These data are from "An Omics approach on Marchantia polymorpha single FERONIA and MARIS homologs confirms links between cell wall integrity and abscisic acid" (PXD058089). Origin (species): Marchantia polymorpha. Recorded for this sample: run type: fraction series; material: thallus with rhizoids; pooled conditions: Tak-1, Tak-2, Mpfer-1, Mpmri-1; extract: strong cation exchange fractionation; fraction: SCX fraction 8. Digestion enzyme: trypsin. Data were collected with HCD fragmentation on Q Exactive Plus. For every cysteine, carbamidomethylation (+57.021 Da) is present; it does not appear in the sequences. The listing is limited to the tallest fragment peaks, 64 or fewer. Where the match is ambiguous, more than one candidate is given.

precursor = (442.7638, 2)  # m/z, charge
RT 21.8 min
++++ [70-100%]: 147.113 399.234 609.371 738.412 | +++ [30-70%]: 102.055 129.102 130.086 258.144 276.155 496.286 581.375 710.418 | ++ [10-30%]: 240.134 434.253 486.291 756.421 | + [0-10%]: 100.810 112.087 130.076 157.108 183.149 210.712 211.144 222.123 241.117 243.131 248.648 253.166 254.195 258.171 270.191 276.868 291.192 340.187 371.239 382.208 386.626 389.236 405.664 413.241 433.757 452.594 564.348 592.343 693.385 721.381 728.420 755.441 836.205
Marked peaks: 738.412 -> b6+; 609.371 -> b5+; 147.113 -> y1+; 399.234 -> b3+; 130.086 -> y1-NH3+; 129.102 -> y1-H2O+; 581.375 -> a5+; 258.144 -> y2-H2O+; 710.418 -> a6+; 496.286 -> b4+; 102.055 -> imm. E; 276.155 -> y2+; 486.291 -> y4+; 240.134 -> b4-NH3++; 434.253 -> precursor-NH3++; 340.187 -> internal LEP; 433.757 -> precursor-H2O++; 371.239 -> a3+; 211.144 -> internal PL; 592.343 -> b5-NH3+; 721.381 -> b6-NH3+; 183.149 -> internal PL-CO; 382.208 -> b3-NH3+; 248.648 -> b4++; 270.191 -> b2+; 728.420 -> y6+; 112.087 -> imm. R-NH3; 389.236 -> y3+; 253.166 -> b2-NH3+
Plausible peptides:
  RLEPLEK - 0.99
PTMs: none
Elemental formula: C39H69N11O12
Precursor mass error: +0.4 ppm
Organism: Marchantia polymorpha
Measured neutral mass: 883.513 Da